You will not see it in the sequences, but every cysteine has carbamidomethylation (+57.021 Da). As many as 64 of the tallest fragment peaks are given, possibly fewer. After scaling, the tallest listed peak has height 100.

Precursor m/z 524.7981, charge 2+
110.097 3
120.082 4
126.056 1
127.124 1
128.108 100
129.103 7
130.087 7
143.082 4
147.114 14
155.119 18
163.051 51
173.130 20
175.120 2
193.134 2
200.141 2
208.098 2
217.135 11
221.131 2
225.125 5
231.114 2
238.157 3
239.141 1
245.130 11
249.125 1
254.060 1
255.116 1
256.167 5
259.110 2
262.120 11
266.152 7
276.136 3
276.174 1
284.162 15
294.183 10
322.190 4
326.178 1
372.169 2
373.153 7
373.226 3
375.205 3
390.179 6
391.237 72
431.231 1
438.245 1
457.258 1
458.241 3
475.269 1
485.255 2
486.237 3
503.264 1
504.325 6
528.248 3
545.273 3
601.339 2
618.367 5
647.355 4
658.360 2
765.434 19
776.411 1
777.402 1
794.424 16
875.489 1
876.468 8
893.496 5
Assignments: 147.114 = y(1), 294.183 = y(2), 391.237 = y(3), 504.325 = y(4), 618.367 = y(5), 765.434 = y(6), 893.496 = y(7), 284.162 = b(2), 431.231 = b(3), 545.273 = b(4), 658.360 = b(5), 129.103 = y(1)-H2O, 130.087 = y(1)-NH3, 276.174 = y(2)-H2O, 373.226 = y(3)-H2O, 601.339 = y(5)-NH3, 876.468 = y(7)-NH3, 266.152 = b(2)-H2O, 528.248 = b(4)-NH3, 128.108 = a(1), 256.167 = a(2), 217.135 = internal-PF-CO, 245.130 = internal-PF, 262.120 = internal-FN, 276.136 = internal-QF, 375.205 = internal-FNI, 390.179 = internal-QFN, 503.264 = internal-QFNI, 120.082 = immonium F
Leading candidate: [Acetyl]-LQFNIPFK
Certainty: 0.90
Could also be: nothing close
PTMs: acetylation on the N-terminus; Chemical formula: C52H77N11O12; Theoretical neutral mass: 1047.5753 Da; Matched intensity: 67%; Backbone bonds with an ion: 7 of 7; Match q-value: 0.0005; Precursor neutral mass: 1047.582 Da

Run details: Sample: Bombyx mori. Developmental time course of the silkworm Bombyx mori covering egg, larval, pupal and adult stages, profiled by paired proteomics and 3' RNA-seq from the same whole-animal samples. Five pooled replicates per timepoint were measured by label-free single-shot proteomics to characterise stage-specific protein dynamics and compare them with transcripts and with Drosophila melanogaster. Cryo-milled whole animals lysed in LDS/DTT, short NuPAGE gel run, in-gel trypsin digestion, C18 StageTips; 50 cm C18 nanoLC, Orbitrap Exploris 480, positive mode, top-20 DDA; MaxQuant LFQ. Proteolytic enzyme: trypsin. Acquisition details: instrument Orbitrap Exploris 480, fragmentation HCD.